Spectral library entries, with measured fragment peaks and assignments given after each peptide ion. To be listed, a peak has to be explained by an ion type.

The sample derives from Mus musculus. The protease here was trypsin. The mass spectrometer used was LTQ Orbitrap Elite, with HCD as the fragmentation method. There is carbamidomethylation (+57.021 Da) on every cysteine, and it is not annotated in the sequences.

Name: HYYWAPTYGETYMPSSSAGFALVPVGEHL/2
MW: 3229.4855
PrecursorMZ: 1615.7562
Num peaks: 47
251.15 2 y2-H2O
269.16 20 y2
273.13 12 a2
301.13 26 b2
324.13 2 internal GEH
383.19 3 internal PVGE
398.20 2 y3
421.19 3 internal YWA
437.21 2 y4-H2O
446.18 15 b3-H2O
455.23 12 y4
464.19 16 b3
513.22 2 internal YYW
520.25 11 internal PVGEH
548.23 2 internal PTYGE
554.29 2 y5
584.25 2 internal YYWA
622.28 6 a4
633.34 6 y6-H2O
650.27 11 b4
651.35 100 y6
693.31 10 a5
703.31 2 b5-H2O
721.31 41 b5
732.40 2 y7-H2O
750.41 13 y7
863.49 4 y8
901.40 1 b7-H2O
919.41 3 b7
934.54 4 y9
1054.49 1 a8
1064.46 2 b8-H2O
1081.61 2 y10
1082.48 7 b8
1138.62 5 y11
1268.54 4 b10
1296.69 1 y13
1297.69 2 y13 isotope
1369.59 2 b11
1383.74 2 y14
1470.77 1 y15
1514.65 2 b12-H2O
1532.65 4 b12
1567.81 19 y16
1663.69 11 b13
1698.85 4 y17
1962.97 2 y19
Estimated probability: 0.99